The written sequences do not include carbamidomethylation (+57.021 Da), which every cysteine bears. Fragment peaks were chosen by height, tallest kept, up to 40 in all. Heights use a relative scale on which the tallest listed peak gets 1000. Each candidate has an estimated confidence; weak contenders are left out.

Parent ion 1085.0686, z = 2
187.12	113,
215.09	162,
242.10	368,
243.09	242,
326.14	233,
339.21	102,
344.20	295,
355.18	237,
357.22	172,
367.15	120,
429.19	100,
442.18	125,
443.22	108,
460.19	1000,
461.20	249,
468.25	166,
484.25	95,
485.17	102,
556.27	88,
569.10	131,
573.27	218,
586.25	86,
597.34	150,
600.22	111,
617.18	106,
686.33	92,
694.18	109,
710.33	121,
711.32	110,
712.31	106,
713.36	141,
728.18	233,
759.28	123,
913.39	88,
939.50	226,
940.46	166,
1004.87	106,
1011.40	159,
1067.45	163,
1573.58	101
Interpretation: IETIEVTDNTNPGLVIPSEK
Match probability: 90%
Modified residues: none
Error: +0.6 ppm
Explained intensity: 47%
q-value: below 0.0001
Observed mass: 2168.123 Da
Peaks accounted for:
187.12	113 unknown,
215.09	162 a2,
242.10	368 unknown,
243.09	242 b2,
326.14	233 b3-18,
339.21	102 unknown,
344.20	295 b3,
355.18	237 unknown,
357.22	172 unknown,
367.15	120 unknown,
429.19	100 a4,
442.18	125 y4-18,
443.22	108 unknown,
460.19	1000 y4,
461.20	249 y4 isotope,
468.25	166 unknown,
484.25	95 unknown,
485.17	102 unknown,
556.27	88 y5-17,
569.10	131 unknown,
573.27	218 y5,
586.25	86 b5,
597.34	150 unknown,
600.22	111 unknown,
617.18	106 unknown,
686.33	92 unknown,
694.18	109 unknown,
710.33	121 unknown,
711.32	110 unknown,
712.31	106 unknown,
713.36	141 unknown,
728.18	233 unknown,
759.28	123 unknown,
913.39	88 y17^2,
939.50	226 y9,
940.46	166 y9 isotope,
1004.87	106 unknown,
1011.40	159 unknown,
1067.45	163 unknown,
1573.58	101 unknown

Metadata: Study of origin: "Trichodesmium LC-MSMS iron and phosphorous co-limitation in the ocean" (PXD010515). The biological material was derived from Trichodesmium erythraeum IMS101. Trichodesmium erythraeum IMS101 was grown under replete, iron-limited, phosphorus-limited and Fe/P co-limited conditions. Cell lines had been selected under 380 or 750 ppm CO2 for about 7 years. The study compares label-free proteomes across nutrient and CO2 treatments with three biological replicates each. Sample details: strain: IMS101. Protein digestion was performed with trypsin. Source instrument: Orbitrap Fusion. The fragment scans are low resolution (about ±0.5 m/z).